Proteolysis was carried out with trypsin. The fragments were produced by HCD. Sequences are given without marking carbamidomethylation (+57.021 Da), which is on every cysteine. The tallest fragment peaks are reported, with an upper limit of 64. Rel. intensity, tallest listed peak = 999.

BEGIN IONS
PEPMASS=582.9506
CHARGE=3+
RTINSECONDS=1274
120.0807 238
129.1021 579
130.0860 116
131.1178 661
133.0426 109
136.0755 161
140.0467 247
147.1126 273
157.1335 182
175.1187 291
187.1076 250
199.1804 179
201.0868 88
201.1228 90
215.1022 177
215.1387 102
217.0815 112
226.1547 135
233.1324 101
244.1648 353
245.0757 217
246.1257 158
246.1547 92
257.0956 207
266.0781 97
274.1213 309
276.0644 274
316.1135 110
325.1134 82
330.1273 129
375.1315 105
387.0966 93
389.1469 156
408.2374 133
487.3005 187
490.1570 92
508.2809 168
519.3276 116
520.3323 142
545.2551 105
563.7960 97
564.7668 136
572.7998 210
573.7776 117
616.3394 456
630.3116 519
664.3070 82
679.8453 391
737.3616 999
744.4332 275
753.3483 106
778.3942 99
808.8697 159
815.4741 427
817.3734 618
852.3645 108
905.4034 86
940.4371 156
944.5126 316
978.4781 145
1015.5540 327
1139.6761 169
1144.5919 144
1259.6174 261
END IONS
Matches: {"LCDVDEAEAKEQLAR": "almost certain, 99%"}
Chemical formula: C71H119N21O28S | Calculated mass: 1745.8254 Da | Intensity explained: 61% | Backbone bonds with an ion: 13 of 14 | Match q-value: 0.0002 | Measured neutral mass: 1745.830 Da | Stretches of unproven order: Q12-L13
Assignments: y1 (175.1187) | y2 (246.1547) | y4 (487.3005) | y5 (616.3394) | y6 (744.4332) | y7 (815.4741) | y7^2+ (408.2374) | y8 (944.5126) | y9 (1015.5540) | y9^2+ (508.2809) | y10 (1144.5919) | y10^2+ (572.7998) | y11 (1259.6174) | y11^2+ (630.3116) | y12^2+ (679.8453) | y13^2+ (737.3616) | y14^2+ (817.3734) | y14^3+ (545.2551) | b2 (274.1213) | b3 (389.1469) | y10-H2O^2+ (563.7960) | y14-NH3^2+ (808.8697) | a2 (246.1257) | DV-CO internal (187.1076) | EA internal (201.0868) | DV internal (215.1022) | DE-CO internal (217.0815) | DE internal (245.0757) | CD internal (276.0644) | DEA internal (316.1135) | DVD internal (330.1273) | CDV internal (375.1315) | CDVD internal (490.1570) | immonium C(cam) (133.0426)